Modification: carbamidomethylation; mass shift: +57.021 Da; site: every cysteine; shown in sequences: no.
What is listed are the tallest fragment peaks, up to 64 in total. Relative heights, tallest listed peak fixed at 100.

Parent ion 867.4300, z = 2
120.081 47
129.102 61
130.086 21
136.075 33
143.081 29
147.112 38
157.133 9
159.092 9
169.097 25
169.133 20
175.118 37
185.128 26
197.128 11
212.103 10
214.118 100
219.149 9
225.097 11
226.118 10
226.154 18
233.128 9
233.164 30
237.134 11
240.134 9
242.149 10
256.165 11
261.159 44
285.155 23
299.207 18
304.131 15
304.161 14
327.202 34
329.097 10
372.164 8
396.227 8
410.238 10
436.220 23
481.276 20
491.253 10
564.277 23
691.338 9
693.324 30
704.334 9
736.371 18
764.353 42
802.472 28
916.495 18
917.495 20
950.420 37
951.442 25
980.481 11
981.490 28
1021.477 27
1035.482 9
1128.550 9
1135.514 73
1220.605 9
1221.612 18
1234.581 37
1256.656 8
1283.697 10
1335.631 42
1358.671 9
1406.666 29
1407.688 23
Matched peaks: 147.112 y1; 436.220 y4; 564.277 y5; 693.324 y6; 764.353 y7; 1021.477 y9; 1135.514 y10; 1234.581 y11; 1335.631 y12; 1406.666 y13; 143.081 b2; 214.118 b3; 327.202 b4; 129.102 y1-H2O; 130.086 y1-NH3; 481.276 b6-H2O; 299.207 a4; 256.165 int AAL; 285.155 int VNA; 372.164 int NAW; 159.092 immonium W
Peptide: AAALATVNAWAEQTGMK with an M+1 precursor
Assignment confidence: 0.90
Mods: none
Chemical formula: C75H121N21O24S
Calculated monoisotopic mass: 1731.8614 Da
Protein: Cytoskeleton-associated protein 5 (CKAP5, Q14008)
Order not shown by the fragments: A9-W10, T14-M16

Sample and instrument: organism=Homo sapiens. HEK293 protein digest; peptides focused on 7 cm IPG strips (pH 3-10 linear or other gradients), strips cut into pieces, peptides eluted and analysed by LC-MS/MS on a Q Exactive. Conditions of this sample: run type: fraction series; strain: HEK293; material: cells; dose: 1 mg peptide; fraction: 04. The digesting enzyme was trypsin. Fragment ions were generated by HCD.